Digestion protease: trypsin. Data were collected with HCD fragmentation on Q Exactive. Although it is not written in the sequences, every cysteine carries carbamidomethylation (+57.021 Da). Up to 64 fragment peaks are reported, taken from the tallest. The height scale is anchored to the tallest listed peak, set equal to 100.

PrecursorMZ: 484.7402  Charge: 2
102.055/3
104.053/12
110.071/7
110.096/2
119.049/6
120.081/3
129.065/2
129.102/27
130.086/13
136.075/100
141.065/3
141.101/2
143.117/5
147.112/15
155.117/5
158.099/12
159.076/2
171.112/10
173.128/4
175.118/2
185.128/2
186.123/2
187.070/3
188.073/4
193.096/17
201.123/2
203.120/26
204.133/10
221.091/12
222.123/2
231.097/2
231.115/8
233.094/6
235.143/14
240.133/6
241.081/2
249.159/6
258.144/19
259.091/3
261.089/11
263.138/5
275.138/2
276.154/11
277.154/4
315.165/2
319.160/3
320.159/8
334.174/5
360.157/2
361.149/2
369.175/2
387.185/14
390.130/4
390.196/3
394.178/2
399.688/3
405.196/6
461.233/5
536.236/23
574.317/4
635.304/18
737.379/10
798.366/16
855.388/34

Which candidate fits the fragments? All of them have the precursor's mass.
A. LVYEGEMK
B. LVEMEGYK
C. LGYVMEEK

Pick C, LGYVMEEK. Matches (b and y ions) = 2 for A, 2 for B and 10 for C.

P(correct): 99%
Fragment matches: Y immonium at 136.075 | y7 at 855.388 | y1-18 at 129.102 | VM-28 internal at 203.120 | y4 at 536.236 | y2-18 at 258.144 | y5 at 635.304 | GY-28 internal at 193.096 | y6 at 798.366 | y1 at 147.112 | y3-18 at 387.185 | YV-28 internal at 235.143 | y1-17 at 130.086 | GY internal at 221.091 | M immonium at 104.053 | y2 at 276.154 | ME internal at 261.089 | b2 at 171.112 | VM internal at 231.115 | GYV internal at 320.159 | ME-28 internal at 233.094 | y3 at 405.196 | YV internal at 263.138 | a2 at 143.117 | b3 at 334.174 | MEE internal at 390.130 | EE internal at 259.091 | y6^2+ at 399.688 | E immonium at 102.055 | VME internal at 360.157 | EE-18 internal at 241.081 | YVM internal at 394.178 | EE-28 internal at 231.097